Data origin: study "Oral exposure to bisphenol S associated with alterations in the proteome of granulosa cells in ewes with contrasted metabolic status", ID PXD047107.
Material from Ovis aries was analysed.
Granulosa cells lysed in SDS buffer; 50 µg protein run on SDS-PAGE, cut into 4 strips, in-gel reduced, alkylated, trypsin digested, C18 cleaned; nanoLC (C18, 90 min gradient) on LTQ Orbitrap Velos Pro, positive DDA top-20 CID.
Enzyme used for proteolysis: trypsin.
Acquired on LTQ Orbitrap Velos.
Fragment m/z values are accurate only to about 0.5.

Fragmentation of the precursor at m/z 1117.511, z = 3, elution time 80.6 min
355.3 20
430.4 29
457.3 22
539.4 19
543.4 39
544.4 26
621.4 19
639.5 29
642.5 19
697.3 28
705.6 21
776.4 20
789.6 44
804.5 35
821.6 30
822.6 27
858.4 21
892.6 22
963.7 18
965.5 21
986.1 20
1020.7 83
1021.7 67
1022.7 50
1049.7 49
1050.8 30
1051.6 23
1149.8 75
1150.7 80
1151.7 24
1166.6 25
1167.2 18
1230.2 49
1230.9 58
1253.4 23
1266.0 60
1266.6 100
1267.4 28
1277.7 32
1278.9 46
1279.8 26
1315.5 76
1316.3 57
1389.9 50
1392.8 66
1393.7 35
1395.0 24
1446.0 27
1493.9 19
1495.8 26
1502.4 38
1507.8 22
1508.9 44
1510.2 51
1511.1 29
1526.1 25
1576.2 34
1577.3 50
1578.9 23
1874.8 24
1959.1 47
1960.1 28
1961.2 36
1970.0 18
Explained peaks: y4 at 430.4, y5 +L at 543.4, y6 +V at 642.5, y7 +F at 789.6, y8 +C(pam) at 963.7, y9 +G at 1020.7, y10 +E at 1149.8, y11 +K at 1277.7, y11²⁺ at 639.5, y12 +D at 1392.8, y12²⁺ at 697.3, y13 +D at 1507.8, y14 +A at 1578.9, y17 +C(cam)C(cam)A at 1970.0, y18²⁺ +K at 1049.7, y21²⁺ +FVD at 1230.2, y22²⁺ +A at 1266.0, y23²⁺ +V at 1315.5, y25²⁺ +NF at 1446.0, y26²⁺ +E at 1510.2, b7 at 821.6, b8 +A at 892.6, b17 at 1959.1, b26²⁺ at 1526.1, b7-NH3 at 804.5, y9 M+1 at 1021.7, y12 M+1 at 1393.7, b17 M+1 at 1960.1
Proposed sequence: TVMENFVAFVDKC(cam)C(cam)AADDKEGC(pam)FVLEGPK
Match probability: 70%
Other contenders: none in contention
Precursor neutral mass: 3349.511 Da